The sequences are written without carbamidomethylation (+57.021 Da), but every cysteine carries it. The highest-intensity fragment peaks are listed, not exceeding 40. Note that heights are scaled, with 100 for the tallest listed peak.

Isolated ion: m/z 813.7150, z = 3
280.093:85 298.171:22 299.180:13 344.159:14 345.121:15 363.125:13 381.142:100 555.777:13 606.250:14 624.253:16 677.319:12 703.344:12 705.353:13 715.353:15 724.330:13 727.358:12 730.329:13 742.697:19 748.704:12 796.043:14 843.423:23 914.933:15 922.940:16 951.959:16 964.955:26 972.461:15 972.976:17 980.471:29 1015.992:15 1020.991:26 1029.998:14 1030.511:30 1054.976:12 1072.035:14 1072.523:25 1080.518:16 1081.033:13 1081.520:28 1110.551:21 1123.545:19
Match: LTTPTYGDLNHLVSATMSGVTTC
Reliability: low, 60%
Neutral mass: 2438.123 Da
Fragment annotation:
280.093 85 y2
298.171 22 b3-H2O
299.180 13 unknown
344.159 14 unknown
345.121 15 unknown
363.125 13 y3-H2O
381.142 100 y3
555.777 13 unknown
606.250 14 y6-H2O
624.253 16 y6
677.319 12 unknown
703.344 12 unknown
705.353 13 unknown
715.353 15 unknown
724.330 13 unknown
727.358 12 unknown
730.329 13 y14-H2O++
742.697 19 unknown
748.704 12 unknown
796.043 14 unknown
843.423 23 unknown
914.933 15 unknown
922.940 16 unknown
951.959 16 b18++
964.955 26 unknown
972.461 15 unknown
972.976 17 unknown
980.471 29 b19++
1015.992 15 unknown
1020.991 26 b20-H2O++
1029.998 14 b20++
1030.511 30 unknown
1054.976 12 unknown
1072.035 14 b21-NH3++
1072.523 25 unknown
1080.518 16 b21++
1081.033 13 unknown
1081.520 28 unknown
1110.551 21 unknown
1123.545 19 unknown

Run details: Recorded for this sample: organism: Macaca fascicularis; material: sperm. The enzyme used for digestion was trypsin. Instrument used: timsTOF Pro.